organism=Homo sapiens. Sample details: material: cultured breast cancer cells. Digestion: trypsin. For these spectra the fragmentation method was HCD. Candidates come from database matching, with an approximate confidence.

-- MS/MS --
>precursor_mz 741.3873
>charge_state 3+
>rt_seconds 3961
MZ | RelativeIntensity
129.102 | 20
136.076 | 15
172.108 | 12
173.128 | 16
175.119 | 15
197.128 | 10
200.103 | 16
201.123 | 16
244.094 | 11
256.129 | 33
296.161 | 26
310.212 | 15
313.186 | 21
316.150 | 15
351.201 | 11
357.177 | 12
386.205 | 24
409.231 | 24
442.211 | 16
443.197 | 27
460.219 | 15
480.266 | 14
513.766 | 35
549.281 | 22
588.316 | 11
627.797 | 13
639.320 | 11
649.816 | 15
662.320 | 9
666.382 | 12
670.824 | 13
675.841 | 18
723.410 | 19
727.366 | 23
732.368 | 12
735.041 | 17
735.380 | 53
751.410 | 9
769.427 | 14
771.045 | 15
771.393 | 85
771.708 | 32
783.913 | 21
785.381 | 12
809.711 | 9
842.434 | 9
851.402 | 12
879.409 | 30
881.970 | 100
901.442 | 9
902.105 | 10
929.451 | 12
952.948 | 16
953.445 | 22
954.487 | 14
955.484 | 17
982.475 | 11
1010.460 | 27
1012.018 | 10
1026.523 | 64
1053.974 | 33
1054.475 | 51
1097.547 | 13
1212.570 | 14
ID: QALM(+15.99)PVILQDAPSAPGHAPHR
Chance of being right: 0.99
Monoisotopic mass: 2221.1426 Da
Matched intensity: 62%
Cleavages seen: 14 of 20
Explained peaks: a(2) 172.108 | y(1) 175.119 | int(PV) 197.128 | b(2) 200.103 | int(QD) 244.094 | int(APS) 256.129 | b(3)-NH3 296.161 | int(PVI) 310.212 | b(3) 313.186 | int(LQD) 357.177 | y(7)++ 386.205 | y(3) 409.231 | b(4)-H2O 442.211 | b(4)-NH3 443.197 | b(4) 460.219 | y(4) 480.266 | y(10)++ 513.766 | y(11)++ 549.281 | b(6)-NH3 639.320 | y(13)-NH3++ 662.320 | int(PVILQD) 666.382 | y(13)++ 670.824 | y(14)++ 727.366 | precursor-H2O+++ 735.380 | b(7)-H2O 751.410 | b(7) 769.427 | y(7) 771.393 | y(15)++ 783.913 | y(8) 842.434 | y(17)++ 881.970 | y(18)++ 955.484 | y(19)++ 1012.018 | y(10) 1026.523 | y(11) 1097.547 | y(12) 1212.570